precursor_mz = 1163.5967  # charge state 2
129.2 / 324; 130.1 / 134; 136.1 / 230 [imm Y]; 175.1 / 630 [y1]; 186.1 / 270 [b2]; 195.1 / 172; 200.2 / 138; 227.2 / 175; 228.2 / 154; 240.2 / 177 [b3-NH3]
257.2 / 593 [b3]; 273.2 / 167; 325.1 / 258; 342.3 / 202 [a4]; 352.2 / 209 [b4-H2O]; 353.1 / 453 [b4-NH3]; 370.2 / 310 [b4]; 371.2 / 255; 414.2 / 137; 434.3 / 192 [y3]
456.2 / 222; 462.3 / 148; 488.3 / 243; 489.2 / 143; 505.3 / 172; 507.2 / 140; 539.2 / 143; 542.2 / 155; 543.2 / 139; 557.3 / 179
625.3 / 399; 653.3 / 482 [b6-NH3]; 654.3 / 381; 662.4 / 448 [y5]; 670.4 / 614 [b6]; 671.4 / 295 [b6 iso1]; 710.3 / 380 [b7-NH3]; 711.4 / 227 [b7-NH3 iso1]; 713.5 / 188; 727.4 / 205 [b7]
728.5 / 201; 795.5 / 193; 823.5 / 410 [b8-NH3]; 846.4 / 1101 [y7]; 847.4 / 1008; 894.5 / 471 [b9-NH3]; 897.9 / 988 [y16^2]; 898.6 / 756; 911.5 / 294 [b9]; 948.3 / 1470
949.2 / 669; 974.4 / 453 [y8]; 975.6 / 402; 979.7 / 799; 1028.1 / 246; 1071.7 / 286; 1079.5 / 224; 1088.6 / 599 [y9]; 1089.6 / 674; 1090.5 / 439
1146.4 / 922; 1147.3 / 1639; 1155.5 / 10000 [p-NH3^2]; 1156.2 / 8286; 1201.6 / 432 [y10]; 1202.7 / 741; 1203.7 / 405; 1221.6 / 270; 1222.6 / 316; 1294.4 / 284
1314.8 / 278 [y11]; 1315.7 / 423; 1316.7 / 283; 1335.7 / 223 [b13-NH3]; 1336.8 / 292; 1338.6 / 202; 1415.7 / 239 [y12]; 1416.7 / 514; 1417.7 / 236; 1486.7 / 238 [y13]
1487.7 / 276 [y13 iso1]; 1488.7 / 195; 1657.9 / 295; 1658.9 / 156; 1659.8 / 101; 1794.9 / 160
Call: QGAIYHGLATLLNQPSPMMQR
Estimated confidence: 99%
Molecular formula: C101H164N30O29S2 | Monoisotopic mass: 2325.1722 Da

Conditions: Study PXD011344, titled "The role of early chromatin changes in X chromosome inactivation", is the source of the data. The sample derives from Mus musculus. Recorded for this sample: strain: TX1072 female embryonic stem cell line or derived clone; material: embryonic stem cell nuclear extract; extract: anti-FLAG immunoprecipitation, on-bead digest. Digestion enzyme: trypsin. Spectra were recorded on Orbitrap Fusion using HCD fragmentation. The fragment scans are low resolution (about ±0.5 m/z).